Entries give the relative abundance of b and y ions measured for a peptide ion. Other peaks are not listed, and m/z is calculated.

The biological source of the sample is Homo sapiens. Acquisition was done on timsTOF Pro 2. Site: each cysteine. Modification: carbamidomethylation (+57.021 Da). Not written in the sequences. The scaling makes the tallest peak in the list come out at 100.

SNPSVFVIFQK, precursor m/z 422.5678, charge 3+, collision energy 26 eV
(422.240 59) y3
(485.235 62) b5
(535.324 100) y4
(632.304 65) b6
(634.392 66) y5
(781.461 25) y6

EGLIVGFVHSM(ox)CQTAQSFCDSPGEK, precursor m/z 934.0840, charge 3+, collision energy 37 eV
(300.155 77) b3
(413.239 13) b4
(430.230 73) y4
(512.308 63) b5
(569.329 37) b6
(727.814 100) y13 2+
(1026.420 52) y9
(1225.515 24) y11
(1326.563 41) y12
(1327.570 62) b24 2+

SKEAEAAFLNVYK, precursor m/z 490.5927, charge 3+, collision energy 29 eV
(310.176 70) y2
(392.224 87) y6 2+
(409.245 57) y3
(416.214 47) b4
(474.245 37) b9 2+
(523.287 19) y4
(545.257 34) b5
(616.294 32) b6
(636.372 69) y5
(687.331 35) b7
(783.440 100) y6
(834.399 18) b8
(854.477 52) y7